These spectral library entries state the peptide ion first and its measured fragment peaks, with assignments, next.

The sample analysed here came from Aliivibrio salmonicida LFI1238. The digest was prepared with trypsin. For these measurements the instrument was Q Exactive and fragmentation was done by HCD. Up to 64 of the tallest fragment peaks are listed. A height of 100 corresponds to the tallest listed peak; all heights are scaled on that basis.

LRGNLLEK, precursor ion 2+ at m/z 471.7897
70.07=8.0
72.08=28.6
80.38=1.5
84.04=9.8 immonium E-H2O
84.08=44.5 immonium K-NH3
84.33=1.7
86.10=100.0 immonium L/I
92.18=7.4
98.60=1.6
101.11=2.8 immonium K
102.06=23.0 immonium E
103.25=1.6
109.99=1.5
110.07=22.9
120.08=3.0
129.07=1.9
129.10=71.7 y1-H2O+
130.07=2.5
130.09=40.9 y1-NH3+
132.89=1.7
136.08=7.3
143.12=3.9
147.11=60.5 y1+
149.02=1.9
166.06=1.9
171.15=6.8
185.16=2.9
197.13=7.8
202.08=2.6
207.09=2.1
213.16=4.1
213.74=1.8
217.11=2.0
225.10=2.9
240.13=9.5
258.14=24.2 y2-H2O+
260.20=12.0
263.68=10.1
276.16=11.3 y2+
320.22=9.4
324.68=3.2
331.23=1.9
357.68=2.7
424.23=1.9 b4-NH3+
441.26=8.1 b4+
462.79=2.8 prec-H2O++
463.28=2.4 prec-NH3++
526.35=10.7 a5+
527.47=1.9
529.31=6.3
553.21=1.8
554.34=21.2 b5+
566.44=1.9
639.43=3.6 a6+
667.42=13.0 b6+
796.47=9.0 b7+
Probability correct: 98%